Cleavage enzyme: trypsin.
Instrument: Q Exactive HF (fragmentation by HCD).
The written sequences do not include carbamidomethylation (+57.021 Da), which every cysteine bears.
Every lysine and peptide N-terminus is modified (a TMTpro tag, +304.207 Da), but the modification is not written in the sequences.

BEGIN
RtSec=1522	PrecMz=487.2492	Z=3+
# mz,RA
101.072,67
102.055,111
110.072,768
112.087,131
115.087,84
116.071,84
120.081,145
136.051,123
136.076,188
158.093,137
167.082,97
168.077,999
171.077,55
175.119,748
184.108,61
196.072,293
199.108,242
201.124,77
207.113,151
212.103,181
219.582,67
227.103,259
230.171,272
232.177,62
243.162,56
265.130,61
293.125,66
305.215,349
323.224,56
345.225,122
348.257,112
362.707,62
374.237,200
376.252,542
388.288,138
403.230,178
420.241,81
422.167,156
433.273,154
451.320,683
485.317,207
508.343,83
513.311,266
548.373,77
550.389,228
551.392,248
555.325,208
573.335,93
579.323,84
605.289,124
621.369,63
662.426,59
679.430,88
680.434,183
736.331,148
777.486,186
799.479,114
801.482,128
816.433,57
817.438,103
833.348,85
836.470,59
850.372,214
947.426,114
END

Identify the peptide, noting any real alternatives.
AHPNMSDVER
How sure: 99%

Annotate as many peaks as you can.
102.06 immonium E; 110.07 immonium H; 112.09 immonium R-NH3; 158.09 y(1)-NH3; 175.12 y(1); 305.22 intact tag; 348.26 a(1); 362.71 b(4)(2+); 376.25 b(1); 403.23 y(3); 485.32 a(2); 513.31 b(2); 605.29 y(5); 736.33 y(6); 833.35 y(7)-NH3; 850.37 y(7); 947.43 y(8)